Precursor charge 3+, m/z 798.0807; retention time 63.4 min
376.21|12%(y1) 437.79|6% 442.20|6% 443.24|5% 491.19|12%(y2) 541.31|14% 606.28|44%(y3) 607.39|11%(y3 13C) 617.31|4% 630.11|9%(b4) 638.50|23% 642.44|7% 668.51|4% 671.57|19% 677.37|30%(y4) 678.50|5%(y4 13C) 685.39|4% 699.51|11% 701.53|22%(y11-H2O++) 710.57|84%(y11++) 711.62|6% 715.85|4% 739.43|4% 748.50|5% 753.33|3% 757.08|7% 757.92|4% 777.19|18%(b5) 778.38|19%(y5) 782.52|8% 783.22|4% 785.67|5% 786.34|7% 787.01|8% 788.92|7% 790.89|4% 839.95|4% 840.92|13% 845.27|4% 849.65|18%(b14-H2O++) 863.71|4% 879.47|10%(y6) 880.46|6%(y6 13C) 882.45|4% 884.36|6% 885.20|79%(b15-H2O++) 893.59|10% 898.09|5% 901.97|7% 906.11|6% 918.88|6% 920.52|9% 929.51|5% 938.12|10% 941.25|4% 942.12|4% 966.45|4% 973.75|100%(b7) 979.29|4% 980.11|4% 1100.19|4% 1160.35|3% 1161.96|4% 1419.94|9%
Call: (tmt)-DVADFPVPTQDVTTADDK(tmt) - almost certain
Theoretical neutral mass: 2391.2211 Da; Error: -0.4 ppm; Share of listed intensity explained: 60%; Cleavages seen: 9 of 17; Protein: RalBP1-associated Eps domain-containing protein 2 (Reps2, Q80XA6); Protein positions: 395-412; Protein's organism: Mus musculus; Observed mass: 2391.220 Da; Residues whose order the peaks leave open: D1-D4, P6-V7, P8-V12

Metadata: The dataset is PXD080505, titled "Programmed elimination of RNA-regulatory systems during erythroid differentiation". The study covers Homo sapiens and Mus musculus. Experimental condition: material: sorted blood reticulocytes; method: TMT multiplexed, SPS-MS3 with FAIMS; fraction: BPRP fraction 08. The peptides come from proteins digested with trypsin. The technique used to fragment the peptides was CID. Fragment masses are of low resolution, good to about 0.5 m/z.